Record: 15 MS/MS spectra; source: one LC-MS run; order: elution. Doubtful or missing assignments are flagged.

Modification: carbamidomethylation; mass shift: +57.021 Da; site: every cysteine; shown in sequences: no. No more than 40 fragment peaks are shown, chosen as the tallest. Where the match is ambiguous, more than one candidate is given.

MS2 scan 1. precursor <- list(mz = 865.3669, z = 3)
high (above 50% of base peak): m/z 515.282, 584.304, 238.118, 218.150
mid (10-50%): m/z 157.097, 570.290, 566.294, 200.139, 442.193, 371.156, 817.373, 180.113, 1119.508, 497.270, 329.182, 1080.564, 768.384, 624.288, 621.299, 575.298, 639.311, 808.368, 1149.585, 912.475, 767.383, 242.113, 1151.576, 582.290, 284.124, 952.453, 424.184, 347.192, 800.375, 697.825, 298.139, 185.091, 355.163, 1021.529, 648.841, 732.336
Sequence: APEGKWS(+79.97)CPHCEKEGVQWEAK at M+1 [speculative]; APEGKWS(+79.97)CPHCEKEGVQ(+0.98)WEAK [speculative]
Peak identities (first sequence):
* 218.150 = y2+
* 347.192 = y3+
* 298.139 = b3+
* 355.163 = b4+
* 200.139 = y2-H2O+
* 329.182 = y3-H2O+

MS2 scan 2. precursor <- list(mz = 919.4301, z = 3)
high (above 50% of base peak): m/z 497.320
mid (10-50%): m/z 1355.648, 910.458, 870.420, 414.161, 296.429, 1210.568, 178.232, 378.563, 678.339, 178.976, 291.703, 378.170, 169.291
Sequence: KGASREPGEEADKPS(+79.97)PEPGSGDPKPR at M+1 [tentative]
Peak identities:
* 497.320 = y4+
* 910.458 = y9+
* 1355.648 = b13+
* 678.339 = b13++
* 414.161 = internal PGSGD

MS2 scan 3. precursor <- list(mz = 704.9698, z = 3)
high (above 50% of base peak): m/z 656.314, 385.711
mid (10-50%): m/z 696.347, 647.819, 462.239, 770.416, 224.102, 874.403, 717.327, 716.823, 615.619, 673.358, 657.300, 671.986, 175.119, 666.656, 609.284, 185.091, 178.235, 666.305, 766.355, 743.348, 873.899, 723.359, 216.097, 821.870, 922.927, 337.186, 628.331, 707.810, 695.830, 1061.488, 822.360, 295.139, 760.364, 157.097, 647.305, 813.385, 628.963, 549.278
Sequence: ST(+79.97)PSQVTSEEKDGHSPMSK at M+1 [tentative]; S(+79.97)TPSQVTSEEKDGHSPMSK at M+1 [tentative]
From protein: Microtubule-associated protein 1A (Map1a, Q9QYR6)
Peak identities (first sequence):
* 462.239 = y4+
* 549.278 = y5+
* 743.348 = y7+
* 666.305 = y12++
* 716.823 = y13++
* 766.355 = y14++
* 873.899 = y16++
* 657.300 = y12-H2O++
* 707.810 = y13-H2O++
* 821.870 = y15-NH3++
* 671.986 = precursor-H3PO4+++
* 717.327 = y13++ iso1
* 874.403 = y16++ iso1

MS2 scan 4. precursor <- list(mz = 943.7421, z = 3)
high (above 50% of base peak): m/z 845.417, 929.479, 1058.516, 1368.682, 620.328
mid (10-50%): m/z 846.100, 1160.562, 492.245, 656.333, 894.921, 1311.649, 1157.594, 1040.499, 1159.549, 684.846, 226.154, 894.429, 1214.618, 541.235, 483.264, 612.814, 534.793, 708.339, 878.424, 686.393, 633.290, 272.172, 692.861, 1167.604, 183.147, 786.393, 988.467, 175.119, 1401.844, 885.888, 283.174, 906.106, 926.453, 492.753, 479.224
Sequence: GSLS(+79.97)RHPS(+79.97)S(+79.97)QLAGPGVEGGEGTQKPR [tentative]; GS(+79.97)LSRHPS(+79.97)S(+79.97)QLAGPGVEGGEGTQKPR [tentative]
From protein: Proline-rich transmembrane protein 2 (Prrt2, E9PUL5)
Peak identities (first sequence):
* 175.119 = y1+
* 272.172 = y2+
* 686.393 = y6+
* 929.479 = y9+
* 1058.516 = y10+
* 1157.594 = y11+
* 1214.618 = y12+
* 1311.649 = y13+
* 656.333 = y13++
* 1368.682 = y14+
* 684.846 = y14++
* 1040.499 = y10-H2O+
* 483.264 = b5-H3PO4+
* 620.328 = b6-H3PO4+
* 226.154 = internal KP

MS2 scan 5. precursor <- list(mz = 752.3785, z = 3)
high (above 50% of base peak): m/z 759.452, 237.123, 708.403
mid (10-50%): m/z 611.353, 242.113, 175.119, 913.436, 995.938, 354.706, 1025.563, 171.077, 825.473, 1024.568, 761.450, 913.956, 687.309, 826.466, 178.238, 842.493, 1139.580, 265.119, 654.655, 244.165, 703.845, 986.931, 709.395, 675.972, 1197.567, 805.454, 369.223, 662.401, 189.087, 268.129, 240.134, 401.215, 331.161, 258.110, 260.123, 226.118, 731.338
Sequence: STAAVSYTNYKKT(+79.97)PPPVPPR at M+1 [fair]
Peak identities:
* 175.119 = y1+
* 369.223 = y3+
* 662.401 = y6+
* 759.452 = y7+
* 189.087 = b2+
* 260.123 = b3+
* 331.161 = b4+
* 842.493 = y8-H3PO4+
* 171.077 = b2-H2O+
* 242.113 = b3-H2O+

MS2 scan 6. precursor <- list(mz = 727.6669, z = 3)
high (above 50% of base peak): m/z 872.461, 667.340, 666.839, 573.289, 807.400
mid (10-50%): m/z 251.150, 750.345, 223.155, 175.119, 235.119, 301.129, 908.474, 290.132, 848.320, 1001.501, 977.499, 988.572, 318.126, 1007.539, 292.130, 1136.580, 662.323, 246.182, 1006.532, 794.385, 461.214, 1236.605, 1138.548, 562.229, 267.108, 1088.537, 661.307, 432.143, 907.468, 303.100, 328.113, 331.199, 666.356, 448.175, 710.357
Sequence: HLS(+79.97)DSLDPPHEPLFAGPDR at M+1 [tentative]; HLSDS(+79.97)LDPPHEPLFAGPDR at M+1 [speculative]
From protein: Disks large-associated protein 4 (Dlgap4, B1AZP2)
Peak identities (first sequence):
* 175.119 = y1+
* 662.323 = y6+
* 872.461 = y8+
* 1001.501 = y9+
* 666.839 = y12++
* 251.150 = b2+
* 848.320 = b7+
* 750.345 = b7-H3PO4+
* 223.155 = a2+
* 461.214 = internal PPHE
* 667.340 = y12++ iso1

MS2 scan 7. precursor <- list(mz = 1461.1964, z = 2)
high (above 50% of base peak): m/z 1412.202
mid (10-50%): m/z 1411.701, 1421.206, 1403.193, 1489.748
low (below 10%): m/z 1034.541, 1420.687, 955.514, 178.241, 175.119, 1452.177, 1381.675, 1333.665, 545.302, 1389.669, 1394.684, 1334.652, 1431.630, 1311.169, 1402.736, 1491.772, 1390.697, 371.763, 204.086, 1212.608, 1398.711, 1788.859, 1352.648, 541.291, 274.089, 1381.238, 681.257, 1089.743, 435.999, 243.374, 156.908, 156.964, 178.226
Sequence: MAPTPIPTRS(+79.97)PSDSSTASTPIAEQIER at M+1 [tentative]; MAPT(+79.97)PIPTRSPSDSSTASTPIAEQIER at M+1 [speculative]
Peak identities (first sequence):
* 175.119 = y1+
* 545.302 = y4+
* 955.514 = y8+
* 1489.748 = y14+
* 1788.859 = y17+
* 1431.630 = b13+
* 1034.541 = b10-H3PO4+
* 1333.665 = b13-H3PO4+
* 1420.687 = b14-H3PO4+
* 1411.701 = precursor-H3PO4++
* 1452.177 = precursor-NH3++
* 1412.202 = precursor-H3PO4++ iso1

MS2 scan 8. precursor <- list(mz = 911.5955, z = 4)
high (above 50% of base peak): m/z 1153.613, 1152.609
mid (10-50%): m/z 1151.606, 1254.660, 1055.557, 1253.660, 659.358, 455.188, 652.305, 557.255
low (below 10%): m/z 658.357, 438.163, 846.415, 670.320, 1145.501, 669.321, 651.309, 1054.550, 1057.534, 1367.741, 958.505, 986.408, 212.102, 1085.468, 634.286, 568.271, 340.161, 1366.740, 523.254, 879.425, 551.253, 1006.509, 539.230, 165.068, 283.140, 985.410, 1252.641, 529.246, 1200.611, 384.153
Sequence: no reliable match

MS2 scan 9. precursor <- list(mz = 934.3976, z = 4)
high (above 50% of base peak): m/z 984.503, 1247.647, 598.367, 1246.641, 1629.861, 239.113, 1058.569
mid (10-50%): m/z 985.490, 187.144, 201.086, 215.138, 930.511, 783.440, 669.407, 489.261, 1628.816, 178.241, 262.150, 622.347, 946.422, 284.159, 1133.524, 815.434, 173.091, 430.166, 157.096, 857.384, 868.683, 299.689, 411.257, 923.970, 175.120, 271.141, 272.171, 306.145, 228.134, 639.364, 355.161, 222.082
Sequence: GVNFAEEPM(+15.99)RS(+79.97)DSEN(+0.98)GEEEEAAEAGAFNAPVINR at M+1 [tentative]; GVNFAEEPM(+15.99)RS(+79.97)DSENGEEEEAAEAGAFNAPVINR at M+2 [speculative]; GVNFAEEPM(+15.99)RSDS(+79.97)ENGEEEEAAEAGAFNAPVINR at M+2 [speculative]
Peak identities (first sequence):
* 175.120 = y1+
* 598.367 = y5+
* 299.689 = y5++
* 669.407 = y6+
* 783.440 = y7+
* 930.511 = y8+
* 1058.569 = y10+
* 157.096 = b2+
* 271.141 = b3+

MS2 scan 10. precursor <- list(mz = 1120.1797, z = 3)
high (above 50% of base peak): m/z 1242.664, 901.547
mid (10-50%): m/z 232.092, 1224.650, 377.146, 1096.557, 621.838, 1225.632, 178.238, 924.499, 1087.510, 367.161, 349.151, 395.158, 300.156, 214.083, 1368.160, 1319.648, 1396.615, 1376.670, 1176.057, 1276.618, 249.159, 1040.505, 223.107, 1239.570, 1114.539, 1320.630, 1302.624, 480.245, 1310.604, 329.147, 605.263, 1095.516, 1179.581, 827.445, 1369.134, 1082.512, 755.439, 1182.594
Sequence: SGSYLNSSINSAWS(+79.97)EHSLDPEDIRDELKK at M+1 [speculative]; SGSYLNSSINS(+79.97)AWSEHSLDPEDIRDELKK at M+1 [speculative]; SGSYLNSSINSAWSEHS(+79.97)LDPEDIRDELKK at M+1 [speculative]; SGSYLNSS(+79.97)INSAWSEHSLDPEDIRDELKK at M+1 [speculative]
From protein: Metabotropic glycine receptor (Gpr158, Q8C419)
Peak identities (first sequence):
* 901.547 = y7+
* 1242.664 = y10+
* 621.838 = y10++
* 232.092 = b3+
* 395.158 = b4+
* 1224.650 = y10-H2O+
* 1225.632 = y10-NH3+
* 1176.057 = y20-H3PO4++
* 1319.648 = y23-H3PO4++
* 1376.670 = y24-H3PO4++
* 214.083 = b3-H2O+
* 377.146 = b4-H2O+
* 605.263 = b6-NH3+
* 367.161 = a4+

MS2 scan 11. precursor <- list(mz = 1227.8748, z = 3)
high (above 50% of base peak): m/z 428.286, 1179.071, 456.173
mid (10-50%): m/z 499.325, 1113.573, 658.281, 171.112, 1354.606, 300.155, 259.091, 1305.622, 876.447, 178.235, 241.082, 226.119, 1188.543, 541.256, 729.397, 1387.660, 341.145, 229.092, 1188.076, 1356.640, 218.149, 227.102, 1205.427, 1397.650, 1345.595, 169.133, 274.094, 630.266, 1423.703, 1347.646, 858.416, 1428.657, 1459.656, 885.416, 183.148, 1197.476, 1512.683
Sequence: VAEFNNVT(+79.97)PLSEEEVTSVKDMS(+79.97)PSAETEAPLAK at M+2 [speculative]; VAEFNNVTPLSEEEVTS(+79.97)VKDMS(+79.97)PSAETEAPLAK at M+2 [speculative]
Peak identities (first sequence):
* 218.149 = y2+
* 428.286 = y4+
* 499.325 = y5+
* 1113.573 = y11+
* 171.112 = b2+
* 300.155 = b3+
* 1428.657 = y14-H3PO4+
* 1354.606 = y25-NH3++
* 658.281 = b6-NH3+

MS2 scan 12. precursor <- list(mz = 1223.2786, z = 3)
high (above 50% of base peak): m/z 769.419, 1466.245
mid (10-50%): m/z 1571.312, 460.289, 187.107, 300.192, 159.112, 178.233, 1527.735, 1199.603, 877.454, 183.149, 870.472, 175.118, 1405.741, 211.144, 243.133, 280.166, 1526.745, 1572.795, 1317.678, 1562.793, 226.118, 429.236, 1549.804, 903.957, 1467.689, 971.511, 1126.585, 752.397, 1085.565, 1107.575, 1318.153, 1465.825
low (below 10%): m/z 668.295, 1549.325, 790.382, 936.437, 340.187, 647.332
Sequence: SVIEPLPVTPTRDVATSPIS(+79.97)PTENNTTPPDALTR at M+1 [speculative]; SVIEPLPVTPTRDVATS(+79.97)PISPTENNTTPPDALTR at M+1 [speculative]; SVIEPLPVT(+79.97)PTRDVATSPISPTENNTTPPDALTR at M+1 [speculative]
Peak identities (first sequence):
* 175.118 = y1+
* 460.289 = y4+
* 769.419 = y7+
* 870.472 = y8+
* 971.511 = y9+
* 1085.565 = y10+
* 1199.603 = y11+
* 1526.745 = y14+
* 187.107 = b2+
* 300.192 = b3+
* 429.236 = b4+
* 1405.741 = b13+
* 752.397 = y7-NH3+
* 1562.793 = y29-NH3++
* 159.112 = a2+
* 183.149 = internal PL-CO
* 211.144 = internal PL
* 243.133 = internal IE
* 340.187 = internal IEP

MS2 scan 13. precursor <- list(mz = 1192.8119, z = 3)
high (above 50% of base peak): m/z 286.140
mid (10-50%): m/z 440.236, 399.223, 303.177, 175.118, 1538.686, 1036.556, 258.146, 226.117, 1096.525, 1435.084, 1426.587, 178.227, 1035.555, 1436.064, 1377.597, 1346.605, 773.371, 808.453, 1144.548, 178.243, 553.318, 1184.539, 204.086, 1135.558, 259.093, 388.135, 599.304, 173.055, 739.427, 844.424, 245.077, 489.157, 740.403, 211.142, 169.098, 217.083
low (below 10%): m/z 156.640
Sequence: DGLLLDEDEEEEEAAES(+79.97)EEDDNLS(+79.97)SVLHQR at M+1 [fair]; DGLLLDEDEEEEEAAES(+79.97)EEDDNLSS(+79.97)VLHQR at M+1 [speculative]
Peak identities (first sequence):
* 175.118 = y1+
* 303.177 = y2+
* 440.236 = y3+
* 553.318 = y4+
* 173.055 = b2+
* 286.140 = b3+
* 399.223 = b4+
* 258.146 = a3+
* 217.083 = internal DE-CO
* 245.077 = internal DE
* 259.093 = internal EE
* 388.135 = internal EEE

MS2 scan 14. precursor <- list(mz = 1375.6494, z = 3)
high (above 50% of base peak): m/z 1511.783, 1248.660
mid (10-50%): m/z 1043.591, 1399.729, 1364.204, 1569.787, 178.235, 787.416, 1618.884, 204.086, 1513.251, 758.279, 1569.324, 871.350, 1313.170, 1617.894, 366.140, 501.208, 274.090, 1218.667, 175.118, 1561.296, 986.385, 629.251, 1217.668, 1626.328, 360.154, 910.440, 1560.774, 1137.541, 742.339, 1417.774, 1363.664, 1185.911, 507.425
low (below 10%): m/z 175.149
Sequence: S(+79.97)SQGSSMEIDPQATEPGQLRPDDSLTVSSPFAAAIAGAVR at M+1 [speculative]; SSQGSS(+79.97)MEIDPQATEPGQLRPDDSLTVSSPFAAAIAGAVR at M+1 [speculative]; SSQGS(+79.97)SMEIDPQATEPGQLRPDDSLTVSSPFAAAIAGAVR at M+1 [speculative]; SS(+79.97)QGSSMEIDPQATEPGQLRPDDSLTVSSPFAAAIAGAVR at M+1 [speculative]
Peak identities (first sequence):
* 175.118 = y1+
* 1043.591 = y11+
* 1217.668 = y13+
* 1417.774 = y15+
* 1617.894 = y17+
* 1248.660 = y25++
* 1313.170 = y26++
* 1511.783 = y30++
* 1569.324 = y31++
* 1560.774 = y31-NH3++
* 1218.667 = y13+ iso1
* 1618.884 = y17+ iso1

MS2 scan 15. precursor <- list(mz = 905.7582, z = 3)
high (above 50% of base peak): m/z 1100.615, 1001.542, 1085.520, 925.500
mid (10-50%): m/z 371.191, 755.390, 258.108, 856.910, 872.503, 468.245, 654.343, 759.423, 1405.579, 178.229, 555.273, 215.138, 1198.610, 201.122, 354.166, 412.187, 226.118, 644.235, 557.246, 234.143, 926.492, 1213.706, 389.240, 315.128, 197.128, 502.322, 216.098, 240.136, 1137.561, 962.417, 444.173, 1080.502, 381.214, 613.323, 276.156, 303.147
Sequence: LSN(+0.98)GSIDS(+79.97)TDDTSQIVELQELLEK [fair]; LSNGSIDSTDDTS(+79.97)QIVELQELLEK at M+1 [speculative]; LSNGS(+79.97)IDSTDDTSQIVELQELLEK at M+1 [speculative]; LSNGSIDS(+79.97)TDDTSQIVELQELLEK at M+1 [speculative]
Peak identities (first sequence):
* 276.156 = y2+
* 389.240 = y3+
* 502.322 = y4+
* 759.423 = y6+
* 872.503 = y7+
* 1001.542 = y8+
* 1100.615 = y9+
* 1213.706 = y10+
* 201.122 = b2+
* 555.273 = b6-H2O+
* 371.191 = internal ELQ

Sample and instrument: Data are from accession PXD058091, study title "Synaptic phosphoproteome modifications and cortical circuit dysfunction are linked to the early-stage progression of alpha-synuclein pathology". Sample source (organism): Mus musculus. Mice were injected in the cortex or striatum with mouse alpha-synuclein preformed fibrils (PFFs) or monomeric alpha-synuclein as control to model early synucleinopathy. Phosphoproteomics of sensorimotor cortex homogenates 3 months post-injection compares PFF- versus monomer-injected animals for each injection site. Cortex homogenized in ammonium bicarbonate with inhibitors, acetone precipitated, reduced/alkylated (iodoethanol), barocycler trypsin digestion, C18 desalting, PolyMAC phosphopeptide enrichment; nanoLC C18 160-min gradient, Orbitrap Fusion Lumos DDA HCD. Sample conditions: strain: C57; material: sensorimotor cortex homogenate; treatment: alpha-synuclein preformed fibrils; time: 3 months post-injection; extract: phosphopeptide enrichment (PolyMAC). Proteins were digested with trypsin. Spectra from Orbitrap Fusion Lumos, fragmentation method HCD.